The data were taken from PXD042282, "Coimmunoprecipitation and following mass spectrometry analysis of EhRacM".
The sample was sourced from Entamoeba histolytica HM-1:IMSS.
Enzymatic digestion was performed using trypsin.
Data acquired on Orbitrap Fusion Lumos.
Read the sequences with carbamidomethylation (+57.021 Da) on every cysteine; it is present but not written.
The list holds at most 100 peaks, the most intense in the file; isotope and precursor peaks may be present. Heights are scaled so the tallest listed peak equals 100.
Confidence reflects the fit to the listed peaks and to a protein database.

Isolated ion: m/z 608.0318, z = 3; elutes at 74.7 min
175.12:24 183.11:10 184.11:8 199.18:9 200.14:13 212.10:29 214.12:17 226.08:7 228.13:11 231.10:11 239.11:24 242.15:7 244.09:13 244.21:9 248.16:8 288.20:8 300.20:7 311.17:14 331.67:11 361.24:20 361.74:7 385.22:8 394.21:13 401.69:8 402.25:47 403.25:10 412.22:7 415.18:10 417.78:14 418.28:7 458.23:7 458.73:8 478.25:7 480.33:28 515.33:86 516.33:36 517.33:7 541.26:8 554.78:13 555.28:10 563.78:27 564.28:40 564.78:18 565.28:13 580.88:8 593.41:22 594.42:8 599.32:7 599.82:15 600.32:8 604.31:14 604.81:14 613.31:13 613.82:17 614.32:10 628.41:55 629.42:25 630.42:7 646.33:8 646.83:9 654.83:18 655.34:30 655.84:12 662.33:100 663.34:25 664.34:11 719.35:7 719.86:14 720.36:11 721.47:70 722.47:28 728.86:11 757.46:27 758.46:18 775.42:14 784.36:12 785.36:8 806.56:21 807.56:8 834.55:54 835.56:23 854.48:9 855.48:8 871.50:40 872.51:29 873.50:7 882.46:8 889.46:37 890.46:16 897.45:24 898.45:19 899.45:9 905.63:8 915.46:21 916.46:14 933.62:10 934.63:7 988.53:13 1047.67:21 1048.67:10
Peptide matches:
1) RPLILQLVNLPSTETK (99%)
Mods: none; Calculated monoisotopic mass: 1821.0724 Da; Intensity explained: 42%; Source protein: Dynamin-1-like protein, putative (EHI_013180, C4LX84); Residues: 61-76; Organism: Entamoeba histolytica; Stretches of unproven order: R1-I4, P11-S12, T13-E14, T15-K16
Annotation:
- y2, 248.16
- y4, 478.25
- y6, 662.33
- y6++, 331.67
- y7, 775.42
- y8, 889.46
- y9, 988.53
- b4, 480.33
- b5, 593.41
- b6, 721.47
- b6++, 361.24
- b7, 834.55
- b7++, 417.78
- b8, 933.62
- b9, 1047.67
- b10++, 580.88
- b3-H2O++, 175.12
- b5-H2O++, 288.20
- b9-H2O++, 515.33
- a7, 806.56
- a8, 905.63
- internal NLPS, 412.22
- internal PSTE, 415.18
- b6++ isotope, 361.74
- b7++ isotope, 418.28
- b5 isotope, 594.42
- y6 isotope, 663.34
- y6 2nd isotope, 664.34
- b6 isotope, 722.47
- a7 isotope, 807.56
- b7 isotope, 835.56
- y8 isotope, 890.46
- b8 isotope, 934.63
- b9 isotope, 1048.67